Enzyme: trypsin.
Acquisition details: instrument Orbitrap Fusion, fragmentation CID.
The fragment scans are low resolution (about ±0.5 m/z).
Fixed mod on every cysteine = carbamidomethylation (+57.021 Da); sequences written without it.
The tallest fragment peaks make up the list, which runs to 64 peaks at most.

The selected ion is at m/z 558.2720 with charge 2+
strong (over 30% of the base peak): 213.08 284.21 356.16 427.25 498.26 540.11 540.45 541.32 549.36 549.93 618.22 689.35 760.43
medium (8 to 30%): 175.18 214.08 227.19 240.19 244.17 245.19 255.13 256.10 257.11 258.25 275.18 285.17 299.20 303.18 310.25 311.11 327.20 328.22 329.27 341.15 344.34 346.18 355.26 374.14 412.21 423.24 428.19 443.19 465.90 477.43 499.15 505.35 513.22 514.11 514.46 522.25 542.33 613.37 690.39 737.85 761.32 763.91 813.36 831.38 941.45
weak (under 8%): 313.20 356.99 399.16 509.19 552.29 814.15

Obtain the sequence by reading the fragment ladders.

The uncharged mass of the precursor at m/z 558.2720 (2+) is 1114.529 Da.

y series, C-terminal residue first, counted from water plus a proton (19.018):
y1 175.18: +156.16 = R
y2 303.18: +128.00 = K/Q
y3 374.14: +70.96 = A
y5 618.22: +244.08 = a mass that would fit D + E, or F + P, or L/I + M, or M(+15.99) + P
y6 689.35: +71.13 = A
y7 760.43: +71.08 = A
y8 831.38: +70.95 = A
Last y -> MH+ (whole peptide): 284.16 = a mass that would fit F + H, or H + M(+15.99), or K/Q + R

b ladder from the N-terminus, baseline proton = 1.007:
b ion 356.16: +355.15 = a gap of unknown composition
b ion 427.25: +71.09 = A
b ion 498.26: +71.01 = A
b ion 613.37: +115.11 = D
b ion 813.36: +199.99 = a mass that would fit A + E, or L/I + S, or T + V
b ion 941.45: +128.09 = K/Q
Taking water and the last b ion from MH+ leaves 156.08 = R

Joining the ladders at b 613.37 and y 374.14: 129.03 = E

Partial sequence: [gap 284.16]AAADEA(K/Q)R.

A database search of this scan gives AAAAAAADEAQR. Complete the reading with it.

Gap 284.16 -> AAAA (284.148)
Peptide mass: 1114.537 Da (calculated).

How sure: near certain, 99%
Fragment annotation: parent-H2O^2+ 549.36, y6 689.35, b6 427.25, b5 356.16, y5 618.22, y7 760.43, b7 498.26, y1 175.18, a5 328.22, b10 813.36, y7 M+1 761.32, y8 831.38, y6 M+1 690.39, b7 M+1 499.15, b6 M+1 428.19, y2 303.18, y3 374.14, b8 613.37, b11 941.45, a6 399.16, b5 M+1 356.99